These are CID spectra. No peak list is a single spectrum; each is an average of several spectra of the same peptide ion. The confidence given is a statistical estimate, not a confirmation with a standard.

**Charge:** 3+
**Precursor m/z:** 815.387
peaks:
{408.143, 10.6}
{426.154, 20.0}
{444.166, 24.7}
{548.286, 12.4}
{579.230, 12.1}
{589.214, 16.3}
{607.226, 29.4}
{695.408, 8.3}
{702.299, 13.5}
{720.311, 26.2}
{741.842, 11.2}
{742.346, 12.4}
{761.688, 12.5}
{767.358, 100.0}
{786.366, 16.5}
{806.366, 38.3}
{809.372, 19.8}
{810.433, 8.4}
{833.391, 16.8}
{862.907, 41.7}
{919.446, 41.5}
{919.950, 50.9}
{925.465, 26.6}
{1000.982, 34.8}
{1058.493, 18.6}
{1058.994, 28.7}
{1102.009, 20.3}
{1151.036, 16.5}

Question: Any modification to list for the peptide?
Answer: Yes. On the peptide: deamidation on N15.

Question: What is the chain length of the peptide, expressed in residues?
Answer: Number of residues: 22.

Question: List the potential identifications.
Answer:
#1 SGPSDYLIEEEEGLN(+0.98)DHNVVVK (0.98)

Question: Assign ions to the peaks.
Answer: 426.15 is b5-H2O | 444.17 is b5 | 548.29 is y10++ | 579.23 is a6 | 589.21 is b6-H2O | 607.23 is b6 | 695.41 is y6 | 702.30 is b7-H2O | 720.31 is b7 | 741.84 is y13++ | 742.35 is y13++ 13C | 767.36 is y20+++ | 786.37 is y21+++ | 806.37 is y14++ | 809.37 is prec-H2O+++ | 810.43 is y7 | 833.39 is b8 | 862.91 is y15++ | 919.45 is y16++ | 919.95 is y16++ 13C | 925.47 is y8 | 1000.98 is y17++ | 1058.49 is y18++ | 1058.99 is y18++ 13C | 1102.01 is y19++